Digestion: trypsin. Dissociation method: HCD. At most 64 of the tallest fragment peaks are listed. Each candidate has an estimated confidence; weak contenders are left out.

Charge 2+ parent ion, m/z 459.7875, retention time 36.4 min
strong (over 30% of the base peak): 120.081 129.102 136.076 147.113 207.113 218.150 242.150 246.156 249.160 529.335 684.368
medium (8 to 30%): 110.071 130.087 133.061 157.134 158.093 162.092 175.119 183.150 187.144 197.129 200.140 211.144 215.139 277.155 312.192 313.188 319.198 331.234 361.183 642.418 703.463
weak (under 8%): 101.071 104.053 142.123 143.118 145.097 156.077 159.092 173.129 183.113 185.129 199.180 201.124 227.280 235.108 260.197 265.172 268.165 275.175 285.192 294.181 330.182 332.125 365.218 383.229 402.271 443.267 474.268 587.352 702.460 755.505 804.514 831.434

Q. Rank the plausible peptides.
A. YLLPITAK
P(correct): 99%
Not ruled out: nothing close

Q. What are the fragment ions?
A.
147.113: y1
218.150: y2
319.198: y3
529.335: y5
265.172: y5^2
642.418: y6
755.505: y7
277.155: b2
129.102: y1-H2O
130.087: y1-NH3
200.140: y2-H2O
201.124: y2-NH3
249.160: a2
294.181: int(PIT-H2O)
312.192: int(PIT)
383.229: int(PITA)
136.076: Y immonium